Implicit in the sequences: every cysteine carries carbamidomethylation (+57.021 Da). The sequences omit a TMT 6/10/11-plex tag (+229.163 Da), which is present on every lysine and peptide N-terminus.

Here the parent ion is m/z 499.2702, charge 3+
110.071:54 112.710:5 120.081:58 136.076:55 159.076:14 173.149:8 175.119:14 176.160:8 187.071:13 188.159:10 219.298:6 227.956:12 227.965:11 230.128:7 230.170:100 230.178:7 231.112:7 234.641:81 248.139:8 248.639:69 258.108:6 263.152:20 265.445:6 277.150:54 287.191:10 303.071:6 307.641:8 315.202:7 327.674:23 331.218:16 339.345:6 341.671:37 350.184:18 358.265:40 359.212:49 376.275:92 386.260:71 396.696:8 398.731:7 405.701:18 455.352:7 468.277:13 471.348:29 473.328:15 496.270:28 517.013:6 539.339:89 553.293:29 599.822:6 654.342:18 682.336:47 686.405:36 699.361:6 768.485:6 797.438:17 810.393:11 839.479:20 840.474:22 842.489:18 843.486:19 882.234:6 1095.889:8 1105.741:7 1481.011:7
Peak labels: 376.275: y1 +K | 539.339: y2 +Y | 686.405: y3 +F | 359.212: b1 +E | 496.270: b2 +H | 248.639: b2++ | 553.293: b3 +G | 277.150: b3++ | 682.336: b4 +E | 341.671: b4++ | 810.393: b5 +Q | 405.701: b5++ | 358.265: y1-H2O | 797.438: y4-NH3 | 396.696: b5-H2O++ | 331.218: a1 | 468.277: a2 | 654.342: a4 | 159.076: int. GE-CO | 187.071: int. GE | 258.108: int. EQ | 110.071: imm. H | 120.081: imm. F | 136.076: imm. Y | 230.170: whole tag
Sequence: EHGEQFYK, 99%
Mods: only the fixed ones; Chemical formula: C63[13C]8H104N14[15N]2O19; Mass error: +1.0 ppm; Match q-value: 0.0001; Protein: Nucleoprotein TPR (Mgtor, A1Z8P9); Precursor neutral mass: 1494.789 Da; Order not fixed by the main ion series: none

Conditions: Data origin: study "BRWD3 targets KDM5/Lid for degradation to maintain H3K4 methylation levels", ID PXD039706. The analysed material came from Drosophila melanogaster. Experimental condition: material: embryos; time: 18-24 h after egg laying; extract: anti-HA immunoprecipitation; mixed conditions: BRWD3-HA IP and Oregon-R control IP, 3 replicates each. Digestion enzyme: trypsin. Mass spectrometer Orbitrap Fusion, fragmentation HCD.